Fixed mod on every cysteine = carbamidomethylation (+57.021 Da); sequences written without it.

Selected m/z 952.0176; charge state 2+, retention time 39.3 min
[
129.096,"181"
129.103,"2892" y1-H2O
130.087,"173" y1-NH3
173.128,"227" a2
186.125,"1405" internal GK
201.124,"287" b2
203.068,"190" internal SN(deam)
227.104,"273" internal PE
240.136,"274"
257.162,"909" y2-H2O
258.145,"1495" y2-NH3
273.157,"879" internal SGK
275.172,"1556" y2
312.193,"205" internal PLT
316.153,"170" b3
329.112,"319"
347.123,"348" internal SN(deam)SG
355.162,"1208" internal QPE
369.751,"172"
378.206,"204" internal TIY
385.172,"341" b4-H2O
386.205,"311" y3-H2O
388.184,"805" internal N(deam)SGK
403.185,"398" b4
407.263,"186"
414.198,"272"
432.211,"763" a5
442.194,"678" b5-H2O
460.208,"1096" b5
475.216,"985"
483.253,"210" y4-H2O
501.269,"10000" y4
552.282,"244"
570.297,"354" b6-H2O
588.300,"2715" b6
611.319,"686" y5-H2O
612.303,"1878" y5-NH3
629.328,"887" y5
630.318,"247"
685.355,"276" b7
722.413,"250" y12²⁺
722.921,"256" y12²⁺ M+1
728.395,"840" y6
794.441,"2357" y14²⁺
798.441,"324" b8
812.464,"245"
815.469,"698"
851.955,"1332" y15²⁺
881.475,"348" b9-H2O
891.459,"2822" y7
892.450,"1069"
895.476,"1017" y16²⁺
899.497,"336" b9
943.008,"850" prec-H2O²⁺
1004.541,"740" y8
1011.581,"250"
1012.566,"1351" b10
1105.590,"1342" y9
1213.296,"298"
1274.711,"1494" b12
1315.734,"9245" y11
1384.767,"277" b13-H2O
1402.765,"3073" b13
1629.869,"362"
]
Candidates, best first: {"ISN(deam)SGKPLTIYVQPEQK": "99%"}
Chemical formula: C85H139N21O28 | Monoisotopic mass: 1902.0098 Da | Precursor error: +5.7 ppm | Cleavages seen: 14 of 16 | From protein: Glutamyl aminopeptidase (ENPEP, Q07075) | Taxon: Homo sapiens | Measured neutral mass: 1902.021 Da | Residues whose order the peaks leave open: P14-E15, Q16-K17

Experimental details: The sample was obtained from Homo sapiens. The proteins had been digested by trypsin. Fragment ions were generated by HCD.